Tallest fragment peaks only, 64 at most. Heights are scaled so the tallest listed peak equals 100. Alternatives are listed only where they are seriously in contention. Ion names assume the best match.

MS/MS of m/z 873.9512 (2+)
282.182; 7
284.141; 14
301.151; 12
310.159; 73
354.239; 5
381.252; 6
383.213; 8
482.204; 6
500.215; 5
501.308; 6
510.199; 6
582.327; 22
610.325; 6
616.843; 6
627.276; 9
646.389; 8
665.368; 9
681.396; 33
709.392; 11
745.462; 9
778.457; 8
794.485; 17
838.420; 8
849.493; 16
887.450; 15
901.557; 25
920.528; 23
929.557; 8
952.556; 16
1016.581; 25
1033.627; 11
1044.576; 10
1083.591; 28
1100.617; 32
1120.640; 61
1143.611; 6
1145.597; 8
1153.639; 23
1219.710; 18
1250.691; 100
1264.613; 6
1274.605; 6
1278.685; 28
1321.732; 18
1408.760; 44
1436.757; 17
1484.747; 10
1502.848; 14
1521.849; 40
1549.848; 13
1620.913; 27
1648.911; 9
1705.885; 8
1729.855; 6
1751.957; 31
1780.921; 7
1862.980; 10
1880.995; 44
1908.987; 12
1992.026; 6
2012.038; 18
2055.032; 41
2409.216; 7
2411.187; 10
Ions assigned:
| m/z | ion |
|---|---|
| 665.368 | y5 |
| 778.457 | y6 |
| 849.493 | y7 |
| 920.528 | y8 |
| 1033.627 | y9 |
| 1120.640 | y10 |
| 1219.710 | y11 |
| 1502.848 | y13 |
| 627.276 | b5 |
| 1016.581 | y9-NH3 |
| 510.199 | b4-H2O |
Call: EDPWVSLAALEVYVR
Certainty: 99%
Precursor mass error: -6.3 ppm | Explained intensity: 17% | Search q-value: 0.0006 | Precursor neutral mass: 1745.888 Da | Order not fixed by the main ion series: E1-D2, P3-W4, E11-R15

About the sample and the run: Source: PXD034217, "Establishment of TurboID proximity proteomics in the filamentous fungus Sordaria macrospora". Organism of origin: Sordaria macrospora. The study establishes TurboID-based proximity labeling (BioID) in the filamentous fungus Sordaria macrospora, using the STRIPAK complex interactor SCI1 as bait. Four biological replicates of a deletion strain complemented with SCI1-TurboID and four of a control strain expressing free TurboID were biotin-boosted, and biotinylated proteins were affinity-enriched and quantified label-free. The digest was prepared with trypsin. MS instrument: Q Exactive HF. Note that fragments of known charge are reported as if singly charged.